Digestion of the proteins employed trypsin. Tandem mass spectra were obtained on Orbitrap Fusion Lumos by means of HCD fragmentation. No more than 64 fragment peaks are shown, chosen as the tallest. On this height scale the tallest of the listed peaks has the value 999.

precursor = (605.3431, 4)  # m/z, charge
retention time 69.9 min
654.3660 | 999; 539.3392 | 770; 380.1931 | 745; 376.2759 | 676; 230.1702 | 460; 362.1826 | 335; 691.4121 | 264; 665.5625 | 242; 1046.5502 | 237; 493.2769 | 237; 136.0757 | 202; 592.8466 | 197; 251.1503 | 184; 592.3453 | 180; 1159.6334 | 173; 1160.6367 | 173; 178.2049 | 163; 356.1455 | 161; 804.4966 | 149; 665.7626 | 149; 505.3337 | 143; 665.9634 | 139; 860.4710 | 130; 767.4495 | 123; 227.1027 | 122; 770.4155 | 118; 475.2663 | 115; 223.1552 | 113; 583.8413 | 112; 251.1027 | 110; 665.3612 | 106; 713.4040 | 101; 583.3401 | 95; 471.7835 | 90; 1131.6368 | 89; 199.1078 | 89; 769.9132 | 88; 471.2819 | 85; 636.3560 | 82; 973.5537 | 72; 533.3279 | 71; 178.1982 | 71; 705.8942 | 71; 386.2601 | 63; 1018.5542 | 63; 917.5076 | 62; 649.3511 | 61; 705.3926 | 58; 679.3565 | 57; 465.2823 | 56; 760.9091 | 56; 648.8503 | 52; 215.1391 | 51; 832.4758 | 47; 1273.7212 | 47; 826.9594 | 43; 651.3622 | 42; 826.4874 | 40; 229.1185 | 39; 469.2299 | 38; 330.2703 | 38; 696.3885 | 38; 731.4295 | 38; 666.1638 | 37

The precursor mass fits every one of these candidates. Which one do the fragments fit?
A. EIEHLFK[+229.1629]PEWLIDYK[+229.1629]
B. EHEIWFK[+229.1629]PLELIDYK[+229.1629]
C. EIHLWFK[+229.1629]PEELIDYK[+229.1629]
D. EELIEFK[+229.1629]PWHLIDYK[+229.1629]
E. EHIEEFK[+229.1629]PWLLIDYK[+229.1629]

Select C (EIHLWFK[+229.1629]PEELIDYK[+229.1629]). Matched b and y fragment ions: 5 for A, 7 for B, 10 for C, 5 for D and 6 for E.

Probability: 0.99
Annotation:
* 654.37 = y3
* 539.34 = y2
* 380.19 = b3
* 376.28 = y1
* 230.17 = intact tag
* 362.18 = b3-H2O
* 691.41 = internal-WFK[+229.1629]
* 493.28 = b4
* 136.08 = Y immonium
* 592.85 = b7++ isotope
* 251.15 = internal-IH
* 592.35 = b7++
* 356.15 = internal-PEE
* 804.50 = internal-LWFK[+229.1629]
* 505.33 = internal-FK[+229.1629]
* 767.45 = y4
* 227.10 = internal-PE
* 770.42 = b10++ isotope
* 475.27 = b4-H2O
* 223.16 = internal-IH-CO
* 583.84 = b7-H2O++ isotope
* 713.40 = internal-K[+229.1629]PEE
* 583.34 = b7-H2O++
* 199.11 = internal-PE-CO
* 769.91 = b10++
* 636.36 = y3-H2O
* 705.89 = b9++ isotope
* 705.39 = b9++
* 679.36 = b5
* 465.28 = a4
* 760.91 = b10-H2O++
* 215.14 = a2
* 651.36 = a5
* 229.12 = internal-ID
* 469.23 = internal-PEEL
* 696.39 = b9-H2O++
* 731.43 = internal-FK[+229.1629]PE